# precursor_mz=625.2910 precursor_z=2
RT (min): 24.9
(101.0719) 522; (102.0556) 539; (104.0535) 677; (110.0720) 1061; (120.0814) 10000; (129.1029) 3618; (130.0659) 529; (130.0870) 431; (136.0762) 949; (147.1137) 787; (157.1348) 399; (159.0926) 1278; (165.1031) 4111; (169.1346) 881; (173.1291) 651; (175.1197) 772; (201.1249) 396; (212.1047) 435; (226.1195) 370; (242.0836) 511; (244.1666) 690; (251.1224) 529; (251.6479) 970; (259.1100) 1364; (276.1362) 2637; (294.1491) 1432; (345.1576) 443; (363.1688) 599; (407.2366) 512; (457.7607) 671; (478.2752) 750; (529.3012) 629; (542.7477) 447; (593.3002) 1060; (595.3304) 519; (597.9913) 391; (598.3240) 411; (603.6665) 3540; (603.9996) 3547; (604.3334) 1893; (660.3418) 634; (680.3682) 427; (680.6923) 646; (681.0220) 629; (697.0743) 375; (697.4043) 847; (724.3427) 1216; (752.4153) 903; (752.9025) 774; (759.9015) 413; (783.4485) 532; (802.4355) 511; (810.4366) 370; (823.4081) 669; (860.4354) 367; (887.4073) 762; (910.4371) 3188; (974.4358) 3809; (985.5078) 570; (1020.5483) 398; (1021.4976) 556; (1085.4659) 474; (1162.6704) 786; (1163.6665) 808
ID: FQSYMDALM(+15.99)K
Estimated probability: 99%
Modifications: oxidation on M9
Chemical formula: C55H84N12O17S2
Calculated mass: 1248.5519 Da
Error: +12.4 ppm
Intensity explained: 52%
Measured neutral mass: 1248.567 Da
Order not fixed by the main ion series: F1-Q2
Annotated peaks: 101.07 -> Q immonium, 104.05 -> M immonium, 120.08 -> F immonium, 129.10 -> y1-18, 130.09 -> y1-17, 136.08 -> Y immonium, 147.11 -> y1, 259.11 -> b2-17, 276.14 -> b2, 294.15 -> y2, 345.16 -> b3-18, 363.17 -> b3, 407.24 -> y3, 478.28 -> y4, 529.30 -> y5-64, 542.75 -> y9-18(2+), 593.30 -> y5, 660.34 -> y6-64, 724.34 -> y6, 823.41 -> y7-64, 887.41 -> y7, 910.44 -> y8-64, 974.44 -> y8, 1085.47 -> y9-17

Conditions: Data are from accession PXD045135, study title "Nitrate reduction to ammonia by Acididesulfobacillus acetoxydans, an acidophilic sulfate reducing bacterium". Sample: Acididesulfobacillus acetoxydans. Sample details: strain: DSM 29876; material: cells; medium: anoxic basal medium with glycerol and yeast extract; time: mid-exponential phase; treatment: sulfate as electron acceptor (20 mM sulfate). Peptides were produced with trypsin as the protease. Acquisition details: instrument Orbitrap Exploris 480, fragmentation HCD.